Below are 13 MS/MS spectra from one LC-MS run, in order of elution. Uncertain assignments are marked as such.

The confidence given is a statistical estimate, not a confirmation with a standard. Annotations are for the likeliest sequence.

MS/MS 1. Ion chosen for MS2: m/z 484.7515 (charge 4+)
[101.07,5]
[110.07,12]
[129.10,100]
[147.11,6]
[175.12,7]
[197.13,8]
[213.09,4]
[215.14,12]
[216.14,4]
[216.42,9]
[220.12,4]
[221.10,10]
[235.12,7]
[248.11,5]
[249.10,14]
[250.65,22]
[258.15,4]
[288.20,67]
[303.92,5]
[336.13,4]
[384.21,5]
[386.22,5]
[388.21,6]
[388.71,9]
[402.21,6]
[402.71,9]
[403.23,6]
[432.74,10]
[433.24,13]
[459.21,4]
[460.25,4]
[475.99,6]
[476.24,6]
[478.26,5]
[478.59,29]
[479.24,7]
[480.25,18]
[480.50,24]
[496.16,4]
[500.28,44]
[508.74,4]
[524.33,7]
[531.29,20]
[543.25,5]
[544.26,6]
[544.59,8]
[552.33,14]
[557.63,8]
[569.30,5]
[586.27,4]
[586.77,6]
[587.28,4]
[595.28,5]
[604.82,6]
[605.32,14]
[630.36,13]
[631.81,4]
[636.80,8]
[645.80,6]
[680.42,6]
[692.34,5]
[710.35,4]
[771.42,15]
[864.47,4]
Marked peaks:
175.12	y1 +R
288.20	y2 +I
403.23	y3 +D
500.28	y4 +P
250.65	y4^2
557.63	y15^3
248.11	b2-H2O
249.10	b2-NH3
336.13	b3-NH3
496.16	b4-NH3
508.74	b9-NH3^2
595.28	b11-H2O^2
710.35	b13-NH3^2
101.07	a1
480.25	precursor-H2O^4
480.50	precursor-NH3^4
258.15	AVS internal
110.07	imm(H)
Peptide call: QHSC(cam)PRPAVSSTKPDIR
Probability correct: 90%
Elemental formula: C80H134N28O26S; Calculated mass: 1934.9745 Da; Protein's organism: Mus musculus; Measured neutral mass: 1934.977 Da
Likely also present: ELSKEPHVATSPR, charge 3, m/z 484.26; its peaks: y4 460.25, y5 531.29, y6 630.36, y8 864.47

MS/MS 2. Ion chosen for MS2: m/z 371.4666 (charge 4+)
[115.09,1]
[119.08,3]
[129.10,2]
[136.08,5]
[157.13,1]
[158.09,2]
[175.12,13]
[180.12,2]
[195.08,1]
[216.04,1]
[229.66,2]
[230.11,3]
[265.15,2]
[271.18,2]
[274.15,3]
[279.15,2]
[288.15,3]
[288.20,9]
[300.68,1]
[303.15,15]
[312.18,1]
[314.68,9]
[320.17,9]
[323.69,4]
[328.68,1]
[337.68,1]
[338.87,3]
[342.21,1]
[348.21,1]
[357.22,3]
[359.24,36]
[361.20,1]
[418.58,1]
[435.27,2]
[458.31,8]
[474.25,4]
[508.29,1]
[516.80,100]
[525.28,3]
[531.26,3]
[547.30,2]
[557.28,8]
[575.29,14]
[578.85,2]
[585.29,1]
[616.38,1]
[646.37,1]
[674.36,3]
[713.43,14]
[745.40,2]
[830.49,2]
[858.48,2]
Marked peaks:
525.28	y5
361.20	y7^2 +PV
578.85	y11^2
418.58	y12^3 +P
230.11	b2 +TQ
129.10	y1-H2O
Peptide call: TQPPPKLPVGPSHK
Probability correct: 75%
Could also be: VISGHLEALQFLR (prob. 15%)
The evidence is split between these peptides.
Measured neutral mass: 1481.837 Da

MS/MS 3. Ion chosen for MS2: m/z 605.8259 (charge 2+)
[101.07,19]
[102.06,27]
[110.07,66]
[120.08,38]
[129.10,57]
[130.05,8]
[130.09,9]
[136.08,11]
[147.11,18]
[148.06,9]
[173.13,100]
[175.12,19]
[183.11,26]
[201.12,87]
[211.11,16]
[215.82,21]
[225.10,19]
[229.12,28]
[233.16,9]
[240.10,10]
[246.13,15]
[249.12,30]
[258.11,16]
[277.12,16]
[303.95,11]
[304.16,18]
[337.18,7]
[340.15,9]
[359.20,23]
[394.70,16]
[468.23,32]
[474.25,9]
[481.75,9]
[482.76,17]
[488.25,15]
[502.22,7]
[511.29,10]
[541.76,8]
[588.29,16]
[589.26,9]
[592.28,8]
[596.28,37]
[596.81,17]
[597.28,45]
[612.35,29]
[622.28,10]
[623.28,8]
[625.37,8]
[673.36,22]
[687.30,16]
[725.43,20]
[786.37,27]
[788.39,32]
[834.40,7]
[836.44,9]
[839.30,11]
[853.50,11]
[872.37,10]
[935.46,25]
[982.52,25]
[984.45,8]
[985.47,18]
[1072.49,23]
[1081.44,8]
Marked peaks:
147.11	y1 +K
511.29	y4 +NHL
612.35	y5 +T
725.43	y6 +L
982.52	y8 +EQ
229.12	b2 +EV
129.10	y1-H2O
130.09	y1-NH3
482.76	y8-H2O^2
211.11	b2-H2O
340.15	b3-H2O
102.06	a1
201.12	a2
101.07	imm(Q)
110.07	imm(H)
Peptide call: EVEQLTNHLK
Probability correct: 99%
Elemental formula: C52H87N15O18; Calculated mass: 1209.6354 Da; Protein's organism: Mus musculus; Measured neutral mass: 1209.637 Da

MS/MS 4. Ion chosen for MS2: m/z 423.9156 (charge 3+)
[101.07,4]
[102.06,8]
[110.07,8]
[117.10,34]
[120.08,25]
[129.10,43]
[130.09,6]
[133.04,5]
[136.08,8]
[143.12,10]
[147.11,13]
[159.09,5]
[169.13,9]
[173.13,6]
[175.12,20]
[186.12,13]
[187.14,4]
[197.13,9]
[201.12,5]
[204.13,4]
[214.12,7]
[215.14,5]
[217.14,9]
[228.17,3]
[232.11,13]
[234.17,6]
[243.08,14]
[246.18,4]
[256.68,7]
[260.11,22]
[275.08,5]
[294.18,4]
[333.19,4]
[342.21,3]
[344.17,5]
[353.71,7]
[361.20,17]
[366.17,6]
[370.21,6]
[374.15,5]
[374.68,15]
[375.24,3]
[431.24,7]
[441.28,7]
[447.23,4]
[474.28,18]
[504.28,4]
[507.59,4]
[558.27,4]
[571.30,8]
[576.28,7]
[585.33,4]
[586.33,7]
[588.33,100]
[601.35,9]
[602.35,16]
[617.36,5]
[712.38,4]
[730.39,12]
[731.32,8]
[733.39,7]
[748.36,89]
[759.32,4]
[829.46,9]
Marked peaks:
147.11	y1 +K
294.18	y2 +F
431.24	y3 +H
601.35	y5 +GI
730.39	y6 +E
829.46	y7 +V
228.17	b2 +VK
342.21	b3 +N
441.28	b4 +V
129.10	y1-H2O
130.09	y1-NH3
712.38	y6-H2O
102.06	imm(E)
110.07	imm(H)
120.08	imm(F)
Peptide call: VKNVVEGIHFK
Probability correct: 90%
Elemental formula: C59H96N16O15; Calculated mass: 1268.7241 Da; Protein's organism: Mus musculus; Measured neutral mass: 1268.725 Da

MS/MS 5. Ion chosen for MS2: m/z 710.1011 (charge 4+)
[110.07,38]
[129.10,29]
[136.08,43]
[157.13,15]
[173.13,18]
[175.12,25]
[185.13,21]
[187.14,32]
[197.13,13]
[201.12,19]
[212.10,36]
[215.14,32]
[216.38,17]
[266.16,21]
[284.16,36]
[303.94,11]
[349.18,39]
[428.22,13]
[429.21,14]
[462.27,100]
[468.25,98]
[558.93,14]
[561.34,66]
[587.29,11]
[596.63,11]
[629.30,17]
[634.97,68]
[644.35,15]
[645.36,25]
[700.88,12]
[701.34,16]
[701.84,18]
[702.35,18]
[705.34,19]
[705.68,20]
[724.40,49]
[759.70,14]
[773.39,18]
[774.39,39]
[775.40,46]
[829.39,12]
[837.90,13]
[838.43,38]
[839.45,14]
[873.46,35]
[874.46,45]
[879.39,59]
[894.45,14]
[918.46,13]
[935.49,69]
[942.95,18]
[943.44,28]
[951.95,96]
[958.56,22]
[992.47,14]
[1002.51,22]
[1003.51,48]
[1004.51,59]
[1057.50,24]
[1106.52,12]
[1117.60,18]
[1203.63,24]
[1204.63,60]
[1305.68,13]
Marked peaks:
175.12	y1 +R
349.18	y3 +SS
462.27	y4 +L
561.34	y5 +V
724.40	y6 +Y
935.49	y8 +PN
468.25	y8^2
266.16	b2 +HK
837.90	b15^2
558.93	b15^3
894.45	b16^2 +L
596.63	b16^3
951.95	b17^2 +D
634.97	b17^3
1057.50	b19^2 +PN
705.34	b19^3
759.70	b20^3 +Y
918.46	y8-NH3
829.39	b7-NH3
942.95	b17-H2O^2
943.44	b17-NH3^2
173.13	LS-CO internal
201.12	LS internal
212.10	PN internal
110.07	imm(H)
136.08	imm(Y)
Peptide call: HKTDLNHENLKGGDDLDPNYVLSSR
Probability correct: 90%
Elemental formula: C120H189N37O43; Calculated mass: 2836.3740 Da; Protein's organism: Mus musculus; Measured neutral mass: 2836.375 Da

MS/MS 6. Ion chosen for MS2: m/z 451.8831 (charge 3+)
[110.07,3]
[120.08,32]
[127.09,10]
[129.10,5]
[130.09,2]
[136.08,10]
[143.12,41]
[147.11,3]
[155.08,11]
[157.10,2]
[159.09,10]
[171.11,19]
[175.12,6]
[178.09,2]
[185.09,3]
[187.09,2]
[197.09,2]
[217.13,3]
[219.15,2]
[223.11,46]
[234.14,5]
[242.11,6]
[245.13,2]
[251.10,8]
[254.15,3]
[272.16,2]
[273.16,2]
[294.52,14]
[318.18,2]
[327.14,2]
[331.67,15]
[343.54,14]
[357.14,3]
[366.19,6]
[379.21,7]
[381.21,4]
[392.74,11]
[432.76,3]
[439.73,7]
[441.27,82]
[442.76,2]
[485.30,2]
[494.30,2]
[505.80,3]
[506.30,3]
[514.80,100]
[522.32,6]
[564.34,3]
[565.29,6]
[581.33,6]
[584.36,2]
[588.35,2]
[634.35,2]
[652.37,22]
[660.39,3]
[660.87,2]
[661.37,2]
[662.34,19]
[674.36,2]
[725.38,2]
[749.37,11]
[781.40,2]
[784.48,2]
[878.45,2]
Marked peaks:
175.12	y1 +R
522.32	y4 +PLH
781.40	y7 +GSD
878.45	y8 +P
439.73	y8^2
327.14	b3-H2O
110.07	imm(H)
159.09	imm(W)
Peptide call: ASWMPGSDPLHR
Probability correct: 90%
Elemental formula: C59H88N18O17S; Calculated mass: 1352.6296 Da; Protein's organism: Mus musculus; Measured neutral mass: 1352.627 Da
Likely also present: SYASLFSK, charge 2, m/z 451.73; its peaks: y1 147.11, y2 234.14, b2 251.10, y3 381.21, y4 494.30, y5 581.33, y6 652.37

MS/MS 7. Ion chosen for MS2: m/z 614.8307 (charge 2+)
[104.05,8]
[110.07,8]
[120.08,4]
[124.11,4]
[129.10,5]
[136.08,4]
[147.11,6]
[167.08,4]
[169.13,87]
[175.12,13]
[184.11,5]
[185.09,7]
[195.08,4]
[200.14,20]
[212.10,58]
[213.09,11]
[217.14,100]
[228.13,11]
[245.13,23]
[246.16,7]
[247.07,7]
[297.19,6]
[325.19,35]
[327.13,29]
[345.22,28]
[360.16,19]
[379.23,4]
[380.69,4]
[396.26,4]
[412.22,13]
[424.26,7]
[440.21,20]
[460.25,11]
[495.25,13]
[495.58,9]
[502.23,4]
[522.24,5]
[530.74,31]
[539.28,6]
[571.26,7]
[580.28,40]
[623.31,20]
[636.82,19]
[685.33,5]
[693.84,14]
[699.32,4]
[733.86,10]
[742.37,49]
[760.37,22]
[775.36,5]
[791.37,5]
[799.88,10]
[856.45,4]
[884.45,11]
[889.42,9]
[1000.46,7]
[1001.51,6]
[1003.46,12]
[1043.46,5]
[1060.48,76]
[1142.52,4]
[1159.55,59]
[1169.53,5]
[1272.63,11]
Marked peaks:
147.11	y1 +K
1001.51	y8
884.45	b7
129.10	y1-H2O
856.45	a7
104.05	imm(M)
Peptide call: ARPWEMLPTK
Probability correct: 90%
Elemental formula: C56H89N15O14S; Calculated mass: 1227.6434 Da; Protein's organism: Mus musculus; Measured neutral mass: 1227.647 Da
Likely also present: IMDPNIVGNEHYDVAR, charge 3, m/z 614.97; its peaks: y1 175.12, b2 245.13, y2 246.16, y3 345.22, b3 360.16, y4 460.25, b5 571.26, y5 623.31, y6 760.37, y7 889.42, y8 1003.46, y9 1060.48, y10 1159.55, y11 1272.63

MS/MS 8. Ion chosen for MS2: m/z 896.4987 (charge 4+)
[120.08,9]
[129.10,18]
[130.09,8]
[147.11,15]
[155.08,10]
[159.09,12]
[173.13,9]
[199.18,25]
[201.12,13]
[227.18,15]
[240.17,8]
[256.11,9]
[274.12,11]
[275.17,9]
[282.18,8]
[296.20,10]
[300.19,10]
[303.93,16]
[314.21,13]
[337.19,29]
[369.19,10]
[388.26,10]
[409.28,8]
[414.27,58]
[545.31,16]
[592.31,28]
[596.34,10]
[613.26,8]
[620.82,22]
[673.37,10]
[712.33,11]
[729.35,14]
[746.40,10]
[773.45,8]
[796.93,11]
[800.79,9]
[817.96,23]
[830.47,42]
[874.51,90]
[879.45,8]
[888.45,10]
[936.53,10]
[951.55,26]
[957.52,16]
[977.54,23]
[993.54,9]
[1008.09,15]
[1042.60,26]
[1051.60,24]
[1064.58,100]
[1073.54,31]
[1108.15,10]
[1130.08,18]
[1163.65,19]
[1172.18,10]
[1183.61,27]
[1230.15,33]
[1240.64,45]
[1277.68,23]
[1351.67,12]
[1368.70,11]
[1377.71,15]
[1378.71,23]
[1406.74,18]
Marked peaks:
147.11	y1 +K
414.27	y4 +PGI
545.31	y5 +M
673.37	y6 +Q
337.19	y6^2
957.52	y9 +GNL
1183.61	y11 +PE
592.31	y11^2
1240.64	y12 +G
620.82	y12^2
1368.70	y13 +Q
817.96	b19^2
874.51	b20^2 +L
951.55	b22^2 +PG
1008.09	b23^2 +I
1051.60	b24^2 +S
1108.15	b25^2 +I
1172.18	b26^2 +Q
800.79	b27^3 +G
129.10	y1-H2O
130.09	y1-NH3
300.19	y3-NH3
1351.67	y13-NH3
596.34	b7-NH3
773.45	b18-H2O^2
1042.60	b24-H2O^2
155.08	GP internal
173.13	SL-CO internal
201.12	SL internal
282.18	PAI internal
296.20	ISI-H2O internal
314.21	ISI internal
Peptide call: VKGSLGAAGELKGPAIGGALPGISIQGPEGNLQMPGIK
Probability correct: 90%
Elemental formula: C158H268N44O48S; Calculated mass: 3581.9603 Da; Protein's organism: Mus musculus; Measured neutral mass: 3581.966 Da

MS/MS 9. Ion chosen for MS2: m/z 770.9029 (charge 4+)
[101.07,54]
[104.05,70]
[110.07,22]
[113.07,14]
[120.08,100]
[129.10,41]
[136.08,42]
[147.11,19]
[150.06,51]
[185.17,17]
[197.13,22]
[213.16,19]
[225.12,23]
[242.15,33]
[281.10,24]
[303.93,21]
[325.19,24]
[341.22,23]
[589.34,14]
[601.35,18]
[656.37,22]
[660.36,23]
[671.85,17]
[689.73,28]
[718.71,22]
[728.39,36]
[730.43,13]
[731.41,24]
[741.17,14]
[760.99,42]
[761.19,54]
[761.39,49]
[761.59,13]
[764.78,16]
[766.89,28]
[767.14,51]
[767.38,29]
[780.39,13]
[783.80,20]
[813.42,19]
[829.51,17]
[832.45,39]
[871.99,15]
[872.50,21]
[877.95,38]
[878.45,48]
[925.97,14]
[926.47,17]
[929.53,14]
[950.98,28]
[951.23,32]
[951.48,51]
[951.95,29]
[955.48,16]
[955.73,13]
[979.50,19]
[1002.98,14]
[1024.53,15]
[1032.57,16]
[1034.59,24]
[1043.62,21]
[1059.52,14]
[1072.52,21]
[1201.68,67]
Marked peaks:
731.41	y6
832.45	y7 +T
1032.57	y9 +SL
813.42	y14^2
929.53	b9
671.85	b12^2 +HFE
728.39	b13^2 +L
877.95	b16^2 +PSD
951.48	b17^2 +F
925.97	y16-NH3^2
1059.52	b19-H2O^2
110.07	imm(H)
120.08	imm(F)
878.45	b16^2+i
926.47	y16-NH3^2+i
Peptide call: VFRPSALASHFELPSDFFSLTAEEVKR
Probability correct: 90%
Elemental formula: C142H214N36O41; Calculated mass: 3079.5767 Da; Protein's organism: Mus musculus; Measured neutral mass: 3079.582 Da

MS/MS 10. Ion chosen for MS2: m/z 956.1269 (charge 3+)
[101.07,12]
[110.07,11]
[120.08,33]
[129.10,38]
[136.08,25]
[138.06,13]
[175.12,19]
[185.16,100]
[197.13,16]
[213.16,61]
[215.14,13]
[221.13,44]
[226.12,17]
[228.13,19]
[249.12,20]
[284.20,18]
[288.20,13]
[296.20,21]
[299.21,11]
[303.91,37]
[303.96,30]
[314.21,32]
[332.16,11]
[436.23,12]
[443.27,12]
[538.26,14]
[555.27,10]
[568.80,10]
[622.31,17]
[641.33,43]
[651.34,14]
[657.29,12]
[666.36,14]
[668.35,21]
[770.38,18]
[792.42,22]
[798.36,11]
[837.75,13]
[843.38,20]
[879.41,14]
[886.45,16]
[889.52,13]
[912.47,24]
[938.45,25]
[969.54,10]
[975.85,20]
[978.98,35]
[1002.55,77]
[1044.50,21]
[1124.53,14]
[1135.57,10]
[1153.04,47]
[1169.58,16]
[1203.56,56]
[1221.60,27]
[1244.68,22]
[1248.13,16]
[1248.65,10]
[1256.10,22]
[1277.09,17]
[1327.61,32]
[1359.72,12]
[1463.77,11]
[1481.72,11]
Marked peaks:
175.12	y1 +R
436.23	y3 +NF
622.31	y4 +W
792.42	y6 +GL
1002.55	y8 +PI
1359.72	y11 +DNK
978.98	y16^2
1044.50	y17^2 +M
1124.53	y18^2 +C(cam)
1153.04	y19^2 +G
1203.56	y20^2 +T
1277.09	y21^2 +F
1327.61	y22^2 +T
213.16	b2 +VI
314.21	b3 +T
296.20	b3-H2O
443.27	b4-H2O
185.16	a2
197.13	IT-H2O internal
215.14	IT internal
221.13	TF-CO internal
249.12	TF internal
284.20	IGL internal
120.08	imm(F)
136.08	imm(Y)
Peptide call: VITFTGC(cam)MGETYFDNKPIGLWNFR
Probability correct: 99%
Elemental formula: C132H192N32O36S2; Calculated mass: 2865.3618 Da; Protein's organism: Mus musculus; Measured neutral mass: 2865.359 Da

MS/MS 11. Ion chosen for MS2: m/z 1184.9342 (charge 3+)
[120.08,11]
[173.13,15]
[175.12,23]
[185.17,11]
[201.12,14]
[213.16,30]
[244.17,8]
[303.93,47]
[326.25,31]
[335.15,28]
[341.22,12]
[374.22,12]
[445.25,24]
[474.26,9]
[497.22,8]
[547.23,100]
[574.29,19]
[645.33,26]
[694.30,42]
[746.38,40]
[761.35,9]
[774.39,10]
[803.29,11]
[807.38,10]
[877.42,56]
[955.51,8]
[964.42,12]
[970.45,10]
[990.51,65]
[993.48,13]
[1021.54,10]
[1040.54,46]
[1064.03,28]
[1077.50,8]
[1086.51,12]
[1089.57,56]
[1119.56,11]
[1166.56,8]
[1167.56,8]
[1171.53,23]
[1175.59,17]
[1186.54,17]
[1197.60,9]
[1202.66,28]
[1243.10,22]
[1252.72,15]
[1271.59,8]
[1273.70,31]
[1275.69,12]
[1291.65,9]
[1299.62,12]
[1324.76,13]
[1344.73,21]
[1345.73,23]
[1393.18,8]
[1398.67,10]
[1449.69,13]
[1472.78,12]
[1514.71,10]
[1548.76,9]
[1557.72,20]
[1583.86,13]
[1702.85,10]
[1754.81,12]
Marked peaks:
175.12	y1 +R
964.42	y8
1077.50	y9 +I
993.48	y17^2
1086.51	y19^2 +AD
1186.54	y21^2 +AE
1243.10	y22^2 +L
1299.62	y23^2 +I
1449.69	y26^2 +DGQ
1557.72	y28^2 +SE
213.16	b2 +VL
326.25	b3 +L
955.51	b9
1252.72	b12 +ILA
185.17	a2
Peptide call: VLLLSEDGQILAEADGLSTNHWLIGTDQC(cam)VER
Probability correct: 90%
Elemental formula: C153H246N42O53S; Calculated mass: 3551.7566 Da; Protein's organism: Mus musculus; Measured neutral mass: 3551.781 Da

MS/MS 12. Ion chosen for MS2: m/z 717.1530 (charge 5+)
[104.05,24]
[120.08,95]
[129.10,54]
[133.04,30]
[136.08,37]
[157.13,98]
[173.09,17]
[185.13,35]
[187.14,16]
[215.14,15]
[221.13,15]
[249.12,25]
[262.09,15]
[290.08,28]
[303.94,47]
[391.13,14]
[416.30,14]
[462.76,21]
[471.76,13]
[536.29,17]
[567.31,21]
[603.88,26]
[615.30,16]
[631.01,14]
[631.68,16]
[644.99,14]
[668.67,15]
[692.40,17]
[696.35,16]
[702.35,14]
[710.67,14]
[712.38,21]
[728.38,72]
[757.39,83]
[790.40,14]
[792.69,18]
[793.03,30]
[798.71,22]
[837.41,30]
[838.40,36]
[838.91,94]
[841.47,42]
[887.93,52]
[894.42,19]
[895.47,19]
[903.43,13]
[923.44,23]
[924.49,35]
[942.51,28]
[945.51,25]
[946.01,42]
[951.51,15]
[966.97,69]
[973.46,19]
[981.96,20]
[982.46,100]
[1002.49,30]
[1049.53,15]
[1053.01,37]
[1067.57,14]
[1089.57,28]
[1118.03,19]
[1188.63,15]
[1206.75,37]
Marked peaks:
757.39	y14^2
837.41	y15^2 +C(cam)
887.93	y16^2 +T
923.44	y17^2 +A
966.97	y18^2 +S
644.99	y18^3
1002.49	y19^2 +A
668.67	y19^3
1053.01	y20^2 +T
702.35	y20^3
798.71	y22^3 +C(cam)E
615.30	b5
728.38	b6 +L
841.47	b7 +I
942.51	b8 +T
471.76	b8^2
1089.57	b9 +F
1188.63	b10 +V
129.10	y1-H2O
924.49	b8-H2O
462.76	b8-H2O^2
536.29	b9-H2O^2
157.13	LA-CO internal
173.09	TA internal
185.13	LA internal
187.14	IT-CO internal
215.14	IT internal
221.13	TF-CO internal
249.12	TF internal
262.09	TC(cam) internal
290.08	C(cam)E internal
391.13	C(cam)ET internal
104.05	imm(M)
120.08	imm(F)
133.04	imm(C(cam))
Peptide call: KIEDELITFVC(cam)ETASATC(cam)PMVHKDGVDLAGFK
Probability correct: 90%
Elemental formula: C156H249N39O51S3; Calculated mass: 3580.7252 Da; Protein's organism: Mus musculus; Measured neutral mass: 3580.729 Da

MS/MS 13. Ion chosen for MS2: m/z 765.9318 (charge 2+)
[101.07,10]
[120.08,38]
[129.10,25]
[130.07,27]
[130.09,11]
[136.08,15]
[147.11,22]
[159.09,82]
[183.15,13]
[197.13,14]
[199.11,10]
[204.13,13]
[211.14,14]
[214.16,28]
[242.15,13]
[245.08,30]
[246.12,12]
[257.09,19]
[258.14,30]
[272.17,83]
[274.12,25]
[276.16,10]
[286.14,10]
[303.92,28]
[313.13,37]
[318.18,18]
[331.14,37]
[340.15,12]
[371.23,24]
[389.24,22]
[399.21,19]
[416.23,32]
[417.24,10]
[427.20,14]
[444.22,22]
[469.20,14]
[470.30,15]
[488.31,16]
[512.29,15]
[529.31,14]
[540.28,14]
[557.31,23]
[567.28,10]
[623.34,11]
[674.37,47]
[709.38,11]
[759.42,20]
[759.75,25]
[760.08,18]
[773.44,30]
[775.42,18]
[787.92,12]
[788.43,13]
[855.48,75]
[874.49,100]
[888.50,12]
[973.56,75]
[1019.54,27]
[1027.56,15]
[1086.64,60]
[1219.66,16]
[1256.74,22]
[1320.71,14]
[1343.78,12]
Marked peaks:
147.11	y1 +K
276.16	y2 +E
389.24	y3 +L
488.31	y4 +V
674.37	y6 +GE
773.44	y7 +V
874.49	y8 +T
973.56	y9 +V
1086.64	y10 +L
1256.74	y12 +GL
1343.78	y13 +S
274.12	b2 +WS
331.14	b3 +G
444.22	b4 +L
557.31	b5 +L
129.10	y1-H2O
130.09	y1-NH3
258.14	y2-H2O
371.23	y3-H2O
470.30	y4-H2O
313.13	b3-H2O
246.12	a2
416.23	a4
529.31	a5
286.14	VGE internal
159.09	imm(W)
Peptide call: WSGLLVTVGEVLEK via the M+1 peak
Probability correct: 90%
Elemental formula: C71H116N16O21; Calculated mass: 1528.8501 Da; Measured neutral mass: 1529.849 Da (M+1 peak)

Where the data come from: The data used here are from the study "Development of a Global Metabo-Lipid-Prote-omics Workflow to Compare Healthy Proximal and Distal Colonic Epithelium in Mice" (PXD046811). The sample comes from Mus musculus. Peptides were generated by digestion with trypsin. Instrument and fragmentation method: Q Exactive HF-X, HCD.